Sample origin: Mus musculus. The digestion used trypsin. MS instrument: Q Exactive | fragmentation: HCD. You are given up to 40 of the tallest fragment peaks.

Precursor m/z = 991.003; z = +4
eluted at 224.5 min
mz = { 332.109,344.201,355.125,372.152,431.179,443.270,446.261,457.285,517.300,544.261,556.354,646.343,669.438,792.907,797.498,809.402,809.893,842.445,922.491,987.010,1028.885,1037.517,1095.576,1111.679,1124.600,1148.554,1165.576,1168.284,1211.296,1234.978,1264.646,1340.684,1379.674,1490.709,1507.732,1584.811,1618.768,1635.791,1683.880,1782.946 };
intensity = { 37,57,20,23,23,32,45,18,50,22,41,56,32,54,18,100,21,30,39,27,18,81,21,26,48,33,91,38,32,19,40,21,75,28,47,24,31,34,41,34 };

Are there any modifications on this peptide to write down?
The answer is no.

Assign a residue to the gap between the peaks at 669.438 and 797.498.
Subtraction gives 128.060, which matches the residue mass of glutamine (Q) (128.059).

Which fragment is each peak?
internal-SED at 332.11, b3 at 344.20, internal-QQD at 372.15, internal-VSED at 431.18, b4 at 443.27, y4 at 446.26, y5 at 517.30, b5 at 556.35, y6 at 646.34, b6 at 669.44, b14(2+) at 792.91, b7 at 797.50, y7 at 809.40, y14-NH3(2+) at 809.89, b15(2+) at 842.45, y8 at 922.49, y9 at 1037.52, b10 at 1111.68, y10-NH3 at 1148.55, y10 at 1165.58, y11 at 1264.65, y12 at 1379.67, y13-NH3 at 1490.71, y13 at 1507.73, b14 at 1584.81, y14-NH3 at 1618.77, y14 at 1635.79, b15 at 1683.88, b16 at 1782.95

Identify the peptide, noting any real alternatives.
MLVVLLQGTRENDDVVSEDLVQQDVQDLYEAGELK - confident

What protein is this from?
Annexin A6 (Anxa6, P14824), residues 157 to 191; it is shared, with other genes numbering 1.

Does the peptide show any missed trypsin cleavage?
Yes: after R10 (1 in all).

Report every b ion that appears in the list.
b3, b4, b5, b6, b7, b10, b14, b15 and b16.

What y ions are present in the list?
y4, y5, y6, y7, y8, y9, y10, y11, y12, y13 and y14.